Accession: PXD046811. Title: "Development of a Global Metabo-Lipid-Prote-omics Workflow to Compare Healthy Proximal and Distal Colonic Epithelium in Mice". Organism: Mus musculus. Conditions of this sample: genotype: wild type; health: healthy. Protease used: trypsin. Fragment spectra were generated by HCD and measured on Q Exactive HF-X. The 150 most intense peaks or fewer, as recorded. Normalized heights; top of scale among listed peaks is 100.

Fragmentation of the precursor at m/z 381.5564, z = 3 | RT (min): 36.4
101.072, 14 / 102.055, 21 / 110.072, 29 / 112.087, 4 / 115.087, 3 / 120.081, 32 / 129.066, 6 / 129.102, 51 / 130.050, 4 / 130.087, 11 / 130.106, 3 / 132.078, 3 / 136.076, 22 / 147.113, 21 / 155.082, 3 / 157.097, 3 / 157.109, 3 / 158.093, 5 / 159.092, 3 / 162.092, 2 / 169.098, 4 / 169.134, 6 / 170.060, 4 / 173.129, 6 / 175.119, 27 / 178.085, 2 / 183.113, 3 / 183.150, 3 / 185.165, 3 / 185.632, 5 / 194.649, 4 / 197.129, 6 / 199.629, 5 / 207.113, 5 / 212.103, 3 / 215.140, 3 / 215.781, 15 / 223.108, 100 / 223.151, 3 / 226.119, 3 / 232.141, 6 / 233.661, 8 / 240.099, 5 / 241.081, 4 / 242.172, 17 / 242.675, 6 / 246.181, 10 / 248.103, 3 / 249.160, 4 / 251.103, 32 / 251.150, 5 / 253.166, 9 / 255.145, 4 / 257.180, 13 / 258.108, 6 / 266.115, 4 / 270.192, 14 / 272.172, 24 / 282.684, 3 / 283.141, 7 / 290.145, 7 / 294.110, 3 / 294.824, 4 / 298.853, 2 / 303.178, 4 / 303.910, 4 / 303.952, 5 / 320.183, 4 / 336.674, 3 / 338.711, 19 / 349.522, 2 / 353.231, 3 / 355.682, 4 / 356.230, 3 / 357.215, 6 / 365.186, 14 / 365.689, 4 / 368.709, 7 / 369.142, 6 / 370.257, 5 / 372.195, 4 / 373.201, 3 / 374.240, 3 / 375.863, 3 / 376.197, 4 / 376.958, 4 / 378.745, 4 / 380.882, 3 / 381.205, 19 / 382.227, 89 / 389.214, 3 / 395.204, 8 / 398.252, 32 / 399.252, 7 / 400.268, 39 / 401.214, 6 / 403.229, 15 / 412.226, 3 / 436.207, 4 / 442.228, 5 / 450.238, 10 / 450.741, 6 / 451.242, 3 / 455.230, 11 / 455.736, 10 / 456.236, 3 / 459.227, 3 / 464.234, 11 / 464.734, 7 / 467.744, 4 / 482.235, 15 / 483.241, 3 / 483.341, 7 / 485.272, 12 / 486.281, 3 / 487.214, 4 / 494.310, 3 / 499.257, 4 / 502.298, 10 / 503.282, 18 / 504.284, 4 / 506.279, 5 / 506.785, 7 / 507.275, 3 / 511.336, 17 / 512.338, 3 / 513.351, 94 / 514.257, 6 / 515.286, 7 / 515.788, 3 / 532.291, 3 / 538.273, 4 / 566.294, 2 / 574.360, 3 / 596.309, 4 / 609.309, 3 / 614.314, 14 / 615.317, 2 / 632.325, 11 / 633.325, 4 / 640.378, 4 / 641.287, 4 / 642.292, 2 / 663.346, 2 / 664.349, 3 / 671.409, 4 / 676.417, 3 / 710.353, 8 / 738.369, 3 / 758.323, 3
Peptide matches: {"LRQLEEQVK": "99%"}
Bond coverage: 8 of 8
Taxon: Mus musculus
Fragment annotation: 129.102: y(1)-H2O, 398.252: b(3), 147.113: y(1), 102.055: Imm-E, 503.282: y(4), 511.336: b(4), 101.072: Imm-Q, 270.192: b(2), 614.314: y(5)-H2O, 485.272: y(4)-H2O, 632.325: y(5), 130.087: y(1)-NH3, 246.181: y(2), 253.166: b(2)-NH3, 399.252: b(3) iso1, 483.341: a(4), 515.286: y(8)++, 357.215: y(3)-NH3, 199.629: b(3)++, 370.257: a(3), 506.279: y(8)-H2O++, 112.087: Imm-R-NH3, 640.378: b(5), 504.284: y(4) iso1, 633.325: y(5) iso1, 130.106: y(1)-H2O iso1, 494.310: b(4)-NH3, 512.338: b(4) iso1, 374.240: y(3), 356.230: y(3)-H2O, 515.788: y(8)++ iso1, 615.317: y(5)-H2O iso1